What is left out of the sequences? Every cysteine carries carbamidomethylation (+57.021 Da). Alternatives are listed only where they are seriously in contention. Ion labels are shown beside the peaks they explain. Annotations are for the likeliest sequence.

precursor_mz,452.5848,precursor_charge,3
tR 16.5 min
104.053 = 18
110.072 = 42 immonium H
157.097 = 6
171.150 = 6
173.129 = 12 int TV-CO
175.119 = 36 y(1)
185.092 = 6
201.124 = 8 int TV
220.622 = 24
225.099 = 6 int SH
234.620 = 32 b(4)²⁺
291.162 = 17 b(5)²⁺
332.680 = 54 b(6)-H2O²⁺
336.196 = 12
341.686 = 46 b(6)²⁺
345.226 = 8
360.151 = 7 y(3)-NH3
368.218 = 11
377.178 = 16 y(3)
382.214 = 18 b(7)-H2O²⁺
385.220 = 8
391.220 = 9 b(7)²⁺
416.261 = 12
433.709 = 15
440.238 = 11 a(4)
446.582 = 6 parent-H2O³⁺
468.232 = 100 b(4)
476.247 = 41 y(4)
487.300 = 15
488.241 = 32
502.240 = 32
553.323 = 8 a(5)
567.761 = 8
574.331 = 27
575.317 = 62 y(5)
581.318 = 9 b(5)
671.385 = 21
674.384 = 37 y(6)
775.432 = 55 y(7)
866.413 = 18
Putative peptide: RSSHITVVVSDR, probability 0.99
Precursor error: +0.6 ppm; Explained intensity: 69%; From protein: Large ribosomal subunit protein uL22 (rplV, Q7MYF6); Protein's organism: Photorhabdus laumondii; Neutral mass: 1354.733 Da

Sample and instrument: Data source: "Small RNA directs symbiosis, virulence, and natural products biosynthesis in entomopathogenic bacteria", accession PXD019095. Derived from Photorhabdus laumondii. The sample was digested using trypsin. The instrument used was Q Exactive.